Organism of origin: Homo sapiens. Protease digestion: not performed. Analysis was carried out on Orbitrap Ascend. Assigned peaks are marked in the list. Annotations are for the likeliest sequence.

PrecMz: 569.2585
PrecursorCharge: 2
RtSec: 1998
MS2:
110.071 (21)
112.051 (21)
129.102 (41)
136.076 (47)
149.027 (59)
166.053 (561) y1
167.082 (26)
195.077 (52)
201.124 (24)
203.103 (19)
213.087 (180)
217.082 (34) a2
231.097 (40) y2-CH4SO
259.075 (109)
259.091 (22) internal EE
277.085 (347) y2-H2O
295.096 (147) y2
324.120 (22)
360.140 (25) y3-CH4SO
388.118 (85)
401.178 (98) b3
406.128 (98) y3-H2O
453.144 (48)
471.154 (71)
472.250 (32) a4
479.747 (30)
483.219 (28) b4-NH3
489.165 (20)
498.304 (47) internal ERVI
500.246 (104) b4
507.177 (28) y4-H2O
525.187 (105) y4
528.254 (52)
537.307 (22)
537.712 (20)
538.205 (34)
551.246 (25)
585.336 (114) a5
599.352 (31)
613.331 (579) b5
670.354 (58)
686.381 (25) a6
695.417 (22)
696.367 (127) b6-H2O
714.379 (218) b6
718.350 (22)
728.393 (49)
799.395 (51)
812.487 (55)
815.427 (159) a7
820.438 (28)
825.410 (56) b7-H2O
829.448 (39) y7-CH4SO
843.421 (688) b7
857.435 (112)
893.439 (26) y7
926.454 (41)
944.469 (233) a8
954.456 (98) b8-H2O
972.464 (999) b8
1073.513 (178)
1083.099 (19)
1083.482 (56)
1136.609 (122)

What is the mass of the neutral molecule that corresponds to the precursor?
By the relation M = (m/z − 1.00728) × 2, M is 1136.502 Da.

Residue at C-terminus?
The residue is methionine (M).

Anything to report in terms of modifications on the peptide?
The answer is yes: oxidation on M9.

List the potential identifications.
DERVITEEM[Oxidation]
Estimated probability: 99%
Other candidates: none

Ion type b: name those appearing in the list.
b3, b4, b5, b6, b7 and b8.

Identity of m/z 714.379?
It is b6 at m/z 714.379: the first 6 residues (DERVIT), charge 1+.

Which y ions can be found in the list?
y1, y2, y4 and y7.

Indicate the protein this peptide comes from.
Band 4.1-like protein 2 (EPB41L2, O43491), residues 701 to 709.